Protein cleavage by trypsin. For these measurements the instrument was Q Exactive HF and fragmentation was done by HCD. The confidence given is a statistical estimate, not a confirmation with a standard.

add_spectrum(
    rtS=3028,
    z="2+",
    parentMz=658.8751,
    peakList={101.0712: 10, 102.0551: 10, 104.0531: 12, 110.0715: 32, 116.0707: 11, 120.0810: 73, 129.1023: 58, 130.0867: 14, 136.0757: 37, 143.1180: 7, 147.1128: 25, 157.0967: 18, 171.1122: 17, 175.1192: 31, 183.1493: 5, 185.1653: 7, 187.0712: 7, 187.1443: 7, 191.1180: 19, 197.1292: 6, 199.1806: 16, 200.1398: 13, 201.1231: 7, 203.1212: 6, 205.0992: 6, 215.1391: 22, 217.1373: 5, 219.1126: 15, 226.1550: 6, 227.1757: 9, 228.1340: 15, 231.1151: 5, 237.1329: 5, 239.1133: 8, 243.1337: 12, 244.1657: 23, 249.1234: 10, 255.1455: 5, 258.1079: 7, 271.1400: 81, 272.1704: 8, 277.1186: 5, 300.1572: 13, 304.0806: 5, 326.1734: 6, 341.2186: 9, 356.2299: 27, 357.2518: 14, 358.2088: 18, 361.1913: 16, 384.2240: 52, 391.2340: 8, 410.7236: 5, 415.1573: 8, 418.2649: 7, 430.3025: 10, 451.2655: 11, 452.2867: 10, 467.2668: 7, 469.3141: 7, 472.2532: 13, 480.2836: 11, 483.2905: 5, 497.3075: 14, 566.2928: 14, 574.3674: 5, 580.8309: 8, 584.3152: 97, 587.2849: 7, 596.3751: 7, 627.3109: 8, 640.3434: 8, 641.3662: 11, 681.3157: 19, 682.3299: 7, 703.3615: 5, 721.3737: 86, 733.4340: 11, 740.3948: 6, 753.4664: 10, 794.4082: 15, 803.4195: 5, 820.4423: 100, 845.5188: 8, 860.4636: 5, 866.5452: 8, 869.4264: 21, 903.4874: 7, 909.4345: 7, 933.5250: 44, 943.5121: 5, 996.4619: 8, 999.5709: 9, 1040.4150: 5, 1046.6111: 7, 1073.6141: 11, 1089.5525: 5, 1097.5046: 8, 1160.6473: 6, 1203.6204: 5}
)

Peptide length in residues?
Length: 12 residues.

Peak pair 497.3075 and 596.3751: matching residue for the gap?
Here the gap is 99.0676, a match for valine (V) with its residue mass of 99.0684.

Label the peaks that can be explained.
110.0715 [imm. H] | 129.1023 [a2] | 157.0967 [b2] | 175.1192 [y1] | 199.1806 [internal LI-CO] | 200.1398 [internal NL-CO] | 227.1757 [internal LI] | 228.1340 [internal NL] | 237.1329 [internal VH] | 255.1455 [y2-NH3] | 271.1400 [b3] | 272.1704 [y2] | 341.2186 [internal NLI] | 356.2299 [a4] | 361.1913 [y6^2+] | 384.2240 [b4] | 410.7236 [y7^2+] | 467.2668 [y8^2+] | 469.3141 [a5] | 480.2836 [b5-NH3] | 497.3075 [b5] | 580.8309 [y10^2+] | 584.3152 [y5] | 596.3751 [b6] | 703.3615 [y6-H2O] | 721.3737 [y6] | 733.4340 [b7] | 803.4195 [y7-NH3] | 820.4423 [y7] | 933.5250 [y8] | 1046.6111 [y9] | 1160.6473 [y10]

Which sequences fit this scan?
GVNLIVHPTNPR
Estimated confidence: 99%